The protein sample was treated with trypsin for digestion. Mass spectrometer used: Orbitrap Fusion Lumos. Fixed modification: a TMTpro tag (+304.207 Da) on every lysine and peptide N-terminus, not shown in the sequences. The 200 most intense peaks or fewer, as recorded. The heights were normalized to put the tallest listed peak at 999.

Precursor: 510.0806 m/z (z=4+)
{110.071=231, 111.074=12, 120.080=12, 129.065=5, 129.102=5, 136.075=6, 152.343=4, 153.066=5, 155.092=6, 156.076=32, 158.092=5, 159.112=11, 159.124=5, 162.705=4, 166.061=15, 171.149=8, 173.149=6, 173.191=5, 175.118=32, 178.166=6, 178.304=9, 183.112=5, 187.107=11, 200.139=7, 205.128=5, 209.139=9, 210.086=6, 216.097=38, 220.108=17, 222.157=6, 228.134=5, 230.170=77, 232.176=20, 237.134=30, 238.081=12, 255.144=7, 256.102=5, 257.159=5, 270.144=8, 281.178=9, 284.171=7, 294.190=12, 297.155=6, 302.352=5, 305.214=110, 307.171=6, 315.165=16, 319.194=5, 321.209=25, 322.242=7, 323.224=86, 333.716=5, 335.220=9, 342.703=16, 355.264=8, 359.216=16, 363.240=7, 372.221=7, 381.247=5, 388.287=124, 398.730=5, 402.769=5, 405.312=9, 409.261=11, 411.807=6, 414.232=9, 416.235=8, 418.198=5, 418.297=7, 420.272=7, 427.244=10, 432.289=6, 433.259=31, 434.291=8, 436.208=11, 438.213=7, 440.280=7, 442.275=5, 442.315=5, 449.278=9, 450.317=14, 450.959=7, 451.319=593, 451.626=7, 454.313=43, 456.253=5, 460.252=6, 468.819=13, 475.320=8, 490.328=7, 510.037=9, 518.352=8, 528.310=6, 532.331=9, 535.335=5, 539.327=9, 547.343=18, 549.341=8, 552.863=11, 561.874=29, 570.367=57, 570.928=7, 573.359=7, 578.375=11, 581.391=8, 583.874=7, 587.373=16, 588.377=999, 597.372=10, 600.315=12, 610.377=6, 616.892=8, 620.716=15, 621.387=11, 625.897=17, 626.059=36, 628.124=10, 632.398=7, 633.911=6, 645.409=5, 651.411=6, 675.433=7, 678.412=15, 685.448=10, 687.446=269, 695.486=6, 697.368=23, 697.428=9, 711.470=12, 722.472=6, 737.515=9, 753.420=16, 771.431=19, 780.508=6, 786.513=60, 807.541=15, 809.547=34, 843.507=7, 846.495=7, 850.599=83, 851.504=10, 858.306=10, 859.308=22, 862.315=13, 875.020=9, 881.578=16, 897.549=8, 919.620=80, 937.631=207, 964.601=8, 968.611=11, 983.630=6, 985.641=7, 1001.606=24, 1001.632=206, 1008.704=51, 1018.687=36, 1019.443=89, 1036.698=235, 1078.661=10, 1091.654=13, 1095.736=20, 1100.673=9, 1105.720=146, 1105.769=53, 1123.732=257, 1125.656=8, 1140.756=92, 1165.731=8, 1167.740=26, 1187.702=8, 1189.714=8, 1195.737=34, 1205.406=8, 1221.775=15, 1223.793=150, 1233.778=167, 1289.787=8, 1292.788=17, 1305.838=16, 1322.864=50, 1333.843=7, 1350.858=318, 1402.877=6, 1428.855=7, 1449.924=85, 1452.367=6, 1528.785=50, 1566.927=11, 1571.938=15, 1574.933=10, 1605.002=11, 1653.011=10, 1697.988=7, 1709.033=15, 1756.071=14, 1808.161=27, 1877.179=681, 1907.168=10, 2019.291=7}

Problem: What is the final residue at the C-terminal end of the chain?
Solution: Lysine, K.

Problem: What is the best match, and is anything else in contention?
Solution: KLSVSQVVHK (0.99)

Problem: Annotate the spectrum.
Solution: 110.071 H immonium, 111.074 H immonium M+1, 159.112 SV-28 internal, 187.107 SV internal, 200.139 QV-28 internal, 209.139 VH-28 internal, 216.097 SQ internal, 228.134 QV internal, 237.134 VH internal, 297.155 VSQ-18 internal, 305.214 whole tag, 315.165 VSQ internal, 414.232 VSQV internal, 434.291 y1-17, 449.278 y5-17^2, 451.319 y1, 570.367 y2-18, 588.377 y2, 687.446 y3, 737.515 b1, 786.513 y4, 850.599 b2, 897.549 y5-17, 919.620 b3-18, 937.631 b3, 1001.606 y6, 1008.704 a4, 1018.687 b4-18, 1036.698 b4, 1095.736 a5, 1100.673 y7, 1105.720 b5-18, 1123.732 b5, 1187.702 y8, 1233.778 b6-18, 1322.864 a7, 1350.858 b7, 1449.924 b8

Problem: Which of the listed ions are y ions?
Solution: y1, y2, y3, y4, y6, y7 and y8.

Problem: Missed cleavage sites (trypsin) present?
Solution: 1 (after K1).